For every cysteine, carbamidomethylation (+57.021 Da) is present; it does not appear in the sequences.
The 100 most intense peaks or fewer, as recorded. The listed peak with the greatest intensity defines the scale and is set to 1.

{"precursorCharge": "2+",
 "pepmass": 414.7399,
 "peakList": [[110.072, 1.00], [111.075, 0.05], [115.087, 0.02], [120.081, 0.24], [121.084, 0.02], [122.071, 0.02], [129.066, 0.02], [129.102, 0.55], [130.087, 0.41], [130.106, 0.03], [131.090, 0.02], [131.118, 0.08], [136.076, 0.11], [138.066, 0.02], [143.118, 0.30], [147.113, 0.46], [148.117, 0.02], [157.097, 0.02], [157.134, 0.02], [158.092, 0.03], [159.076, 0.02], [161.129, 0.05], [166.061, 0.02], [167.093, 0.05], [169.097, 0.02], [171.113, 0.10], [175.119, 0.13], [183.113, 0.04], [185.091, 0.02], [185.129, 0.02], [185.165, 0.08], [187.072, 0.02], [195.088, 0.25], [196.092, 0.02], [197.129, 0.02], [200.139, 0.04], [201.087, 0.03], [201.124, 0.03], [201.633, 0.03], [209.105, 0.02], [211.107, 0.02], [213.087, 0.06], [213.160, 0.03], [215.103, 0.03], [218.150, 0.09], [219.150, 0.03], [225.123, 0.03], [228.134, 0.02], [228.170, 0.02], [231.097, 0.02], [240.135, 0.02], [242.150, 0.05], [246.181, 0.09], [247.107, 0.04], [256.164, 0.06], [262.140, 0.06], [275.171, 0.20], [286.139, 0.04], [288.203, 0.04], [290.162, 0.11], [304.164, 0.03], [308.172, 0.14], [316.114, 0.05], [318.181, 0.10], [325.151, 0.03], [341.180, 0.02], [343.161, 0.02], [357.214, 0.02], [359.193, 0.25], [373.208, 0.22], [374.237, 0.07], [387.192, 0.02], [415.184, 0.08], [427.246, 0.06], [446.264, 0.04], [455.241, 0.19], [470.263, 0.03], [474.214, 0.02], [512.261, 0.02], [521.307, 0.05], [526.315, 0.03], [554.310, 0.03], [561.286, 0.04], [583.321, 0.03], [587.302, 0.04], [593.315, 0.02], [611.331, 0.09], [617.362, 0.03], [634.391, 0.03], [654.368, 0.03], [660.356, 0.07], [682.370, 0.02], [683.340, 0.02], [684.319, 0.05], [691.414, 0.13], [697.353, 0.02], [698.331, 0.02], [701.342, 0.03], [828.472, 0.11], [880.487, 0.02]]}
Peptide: HGLFVGAK (high, 99%)
Modifications: none | Chemical formula: C39H61N11O9 | Calculated mass: 827.4654 Da | Precursor error: -0.2 ppm | Backbone bonds with an ion: 7 of 7 | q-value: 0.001 | Order not fixed by the main ion series: none
Peak identities: [(110.07, "immonium H"), (129.10, "y1-18"), (147.11, "y1"), (130.09, "y1-17"), (143.12, "internal GL-28"), (195.09, "b2"), (120.08, "immonium F"), (275.17, "y3"), (455.24, "b4"), (308.17, "b3"), (691.41, "y7"), (290.16, "b3-18"), (828.47, "precursor"), (318.18, "internal GLF"), (171.11, "internal GL"), (218.15, "y2"), (611.33, "b6"), (374.24, "y4"), (427.25, "a4"), (167.09, "a2"), (111.08, "immonium H M+1"), (521.31, "y5"), (200.14, "y2-18"), (654.37, "a7"), (617.36, "y6-17"), (634.39, "y6"), (554.31, "b5"), (201.12, "y2-17"), (130.11, "y1-18 M+1"), (304.16, "internal FVG"), (526.32, "a5"), (131.09, "y1-17 M+1"), (593.32, "b6-18"), (129.07, "internal GA"), (148.12, "y1 M+1"), (228.13, "internal VGA"), (357.21, "y4-17"), (682.37, "b7"), (196.09, "b2 M+1"), (121.08, "immonium F M+1"), (157.10, "internal VG")]

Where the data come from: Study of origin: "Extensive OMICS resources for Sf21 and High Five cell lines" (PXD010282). Organisms in this study: Spodoptera frugiperda and Trichoplusia ni. Sample details: strain: Sf21; material: cells; extract: tryptic peptides, high pH reversed-phase prefractionated; method: MaxQuant Andromeda peak list, HCD FTMS. Digestion protease: trypsin. Fragment m/z values are singly charged equivalents where a charge could be assigned, and as recorded otherwise.